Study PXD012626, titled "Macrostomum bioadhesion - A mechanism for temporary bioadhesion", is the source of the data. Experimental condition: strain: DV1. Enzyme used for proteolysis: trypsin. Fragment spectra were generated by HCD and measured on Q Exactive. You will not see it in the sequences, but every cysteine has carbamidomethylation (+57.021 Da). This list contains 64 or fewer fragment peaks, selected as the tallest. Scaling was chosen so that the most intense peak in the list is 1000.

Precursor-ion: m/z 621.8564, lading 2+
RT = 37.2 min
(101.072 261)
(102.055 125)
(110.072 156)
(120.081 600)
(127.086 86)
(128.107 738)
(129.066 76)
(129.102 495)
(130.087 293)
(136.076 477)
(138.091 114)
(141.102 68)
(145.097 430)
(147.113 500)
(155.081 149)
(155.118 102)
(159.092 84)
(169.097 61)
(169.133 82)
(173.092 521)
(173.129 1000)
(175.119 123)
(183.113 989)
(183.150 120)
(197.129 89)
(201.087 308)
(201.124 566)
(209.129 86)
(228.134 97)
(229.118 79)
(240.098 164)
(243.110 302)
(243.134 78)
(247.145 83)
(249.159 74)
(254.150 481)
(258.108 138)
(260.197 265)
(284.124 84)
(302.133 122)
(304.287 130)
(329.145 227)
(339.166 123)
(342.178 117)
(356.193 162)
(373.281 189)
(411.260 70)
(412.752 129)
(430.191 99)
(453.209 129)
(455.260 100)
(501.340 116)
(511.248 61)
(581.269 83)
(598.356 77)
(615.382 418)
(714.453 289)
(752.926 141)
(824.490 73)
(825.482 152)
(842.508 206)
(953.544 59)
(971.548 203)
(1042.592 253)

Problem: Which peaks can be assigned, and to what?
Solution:
y1 +K: 147.11
y2 +L: 260.20
y3 +L: 373.28
y4 +Q: 501.34
y5 +N: 615.38
y6 +V: 714.45
y7 +Q: 842.51
y8 +E: 971.55
y9 +A: 1042.59
b2 +VT: 201.12
y1-H2O: 129.10
y1-NH3: 130.09
y5-NH3: 598.36
y7-NH3: 825.48
y8-H2O: 953.54
b2-H2O: 183.11
b3-H2O: 254.15
b5-H2O: 511.25
a2: 173.13
internal TA-CO: 145.10
internal TA-H2O: 155.08
internal TA: 173.09
internal AE: 201.09
internal QV: 228.13
internal EQ-H2O: 240.10
internal NQ: 243.11
internal EQ: 258.11
internal TAE-H2O: 284.12
internal TAE: 302.13
internal AEQ: 329.15
internal QVN: 342.18
internal NQL: 356.19
internal TAEQ: 430.19
internal VNQL: 455.26
imm. Q: 101.07
imm. E: 102.06

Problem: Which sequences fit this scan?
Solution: VTAEQVNQLLK
How sure: high, 99%

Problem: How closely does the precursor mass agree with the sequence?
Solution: Error +0.2 ppm vs. calculated m/z 621.8563.

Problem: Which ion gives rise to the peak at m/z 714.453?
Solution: Assignment for m/z 714.453: y6, i.e. the last 6 residues (VNQLLK), charge 1+.

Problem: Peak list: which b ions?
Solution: b2.

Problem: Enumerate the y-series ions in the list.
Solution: y1, y2, y3, y4, y5, y6, y7, y8 and y9.